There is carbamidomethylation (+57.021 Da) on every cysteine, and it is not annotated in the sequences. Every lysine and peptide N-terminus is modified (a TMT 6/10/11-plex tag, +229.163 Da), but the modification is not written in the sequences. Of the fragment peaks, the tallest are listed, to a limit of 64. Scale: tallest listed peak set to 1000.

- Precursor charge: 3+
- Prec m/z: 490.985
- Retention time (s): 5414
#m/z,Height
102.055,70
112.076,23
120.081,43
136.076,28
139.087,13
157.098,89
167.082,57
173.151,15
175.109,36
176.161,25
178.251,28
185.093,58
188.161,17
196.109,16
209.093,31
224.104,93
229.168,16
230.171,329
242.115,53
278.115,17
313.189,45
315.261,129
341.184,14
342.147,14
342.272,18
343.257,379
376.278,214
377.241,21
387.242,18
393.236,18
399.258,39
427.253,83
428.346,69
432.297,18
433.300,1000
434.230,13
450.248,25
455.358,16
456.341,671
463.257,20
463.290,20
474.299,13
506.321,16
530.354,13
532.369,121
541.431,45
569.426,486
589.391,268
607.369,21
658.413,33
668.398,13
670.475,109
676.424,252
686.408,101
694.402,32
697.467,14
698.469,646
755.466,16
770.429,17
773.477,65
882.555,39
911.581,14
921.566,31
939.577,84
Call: IIIEPSGVGK
Probability: 99%
Modified residues: only the fixed ones
Share of listed intensity explained: 86%
Cleavages seen: 9 of 9
From protein: Cobalamin synthesis protein P47K (Dhaf_0046, B8FY10)
Protein's organism: Desulfitobacterium hafniense
Interpreted peaks:
102.055 E immonium
157.098 int. GV
167.082 int. PS-H2O
185.093 int. PS
224.104 int. PSG-H2O
230.171 whole tag
242.115 int. PSG
315.261 a1
341.184 int. PSGV
343.257 b1
376.278 y1
387.242 y6^2+
428.346 a2
433.300 y2
456.341 b2
532.369 y3
541.431 a3
569.426 b3
589.391 y4
658.413 y5-H2O
670.475 a4
676.424 y5
698.469 b4
755.466 y6-H2O
773.477 y6
882.555 b6
911.581 a7
921.566 b7-H2O
939.577 b7

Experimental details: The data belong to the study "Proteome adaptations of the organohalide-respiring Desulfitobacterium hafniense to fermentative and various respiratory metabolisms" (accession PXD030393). Source organism: Desulfitobacterium hafniense DCB-2. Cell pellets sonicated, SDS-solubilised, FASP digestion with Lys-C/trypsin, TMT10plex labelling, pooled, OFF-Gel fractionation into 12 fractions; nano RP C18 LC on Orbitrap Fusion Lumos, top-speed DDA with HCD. Experimental condition: strain: DCB-2; material: cells; extract: OFF-Gel peptide fraction; fraction: 07. The enzyme used for digestion was trypsin. Measured on Orbitrap Fusion Lumos (HCD).